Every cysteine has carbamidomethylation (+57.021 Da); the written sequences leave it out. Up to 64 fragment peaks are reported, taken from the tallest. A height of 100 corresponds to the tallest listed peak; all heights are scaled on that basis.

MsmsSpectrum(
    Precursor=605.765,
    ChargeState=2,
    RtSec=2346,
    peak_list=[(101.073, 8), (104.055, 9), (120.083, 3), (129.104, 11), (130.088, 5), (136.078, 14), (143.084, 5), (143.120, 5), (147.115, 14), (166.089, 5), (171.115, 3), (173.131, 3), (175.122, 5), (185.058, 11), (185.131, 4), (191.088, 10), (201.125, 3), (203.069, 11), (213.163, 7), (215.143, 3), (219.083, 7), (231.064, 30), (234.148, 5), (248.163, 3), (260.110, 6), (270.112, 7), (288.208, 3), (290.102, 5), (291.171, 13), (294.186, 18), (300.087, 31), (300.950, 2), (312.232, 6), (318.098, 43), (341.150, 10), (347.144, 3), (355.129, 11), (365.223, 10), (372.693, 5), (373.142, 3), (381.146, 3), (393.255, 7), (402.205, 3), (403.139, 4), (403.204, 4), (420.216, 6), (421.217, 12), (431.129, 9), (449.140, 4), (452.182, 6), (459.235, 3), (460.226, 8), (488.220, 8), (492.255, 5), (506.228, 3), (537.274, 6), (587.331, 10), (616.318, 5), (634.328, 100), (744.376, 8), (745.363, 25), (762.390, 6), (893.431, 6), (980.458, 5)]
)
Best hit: DDSMQPGDAFK [99%]
Modified residues: none
Formula: C50H75N13O20S
Explained intensity: 70%
Cleavages seen: 8 of 10
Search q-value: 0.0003
Order not shown by the fragments: G7-D8
Explained peaks: [(634.328, "y6"), (318.098, "b3"), (300.087, "b3-H2O"), (231.064, "b2"), (745.363, "y7-NH3"), (294.186, "y2"), (147.115, "y1"), (203.069, "a2"), (129.104, "y1-H2O"), (191.088, "internal-SM-CO"), (341.150, "internal-PGDA"), (365.223, "y3"), (104.055, "imm. M"), (431.129, "b4-H2O"), (488.220, "internal-PGDAF"), (744.376, "y7-H2O"), (101.073, "imm. Q"), (270.112, "internal-PGD"), (219.083, "internal-SM"), (537.274, "y5"), (260.110, "internal-MQ"), (762.390, "y7"), (893.431, "y8"), (290.102, "a3"), (980.458, "y9"), (130.088, "y1-NH3"), (372.693, "y7-H2O^2+"), (616.318, "y6-H2O"), (449.140, "b4"), (347.144, "internal-SMQ"), (120.083, "imm. F")]

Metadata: Sample details: material: bacterial cells; medium: meat simulation medium; time: exponential growth phase. Digestion was done with trypsin. MS2 spectra: HCD, acquired on Q Exactive HF-X.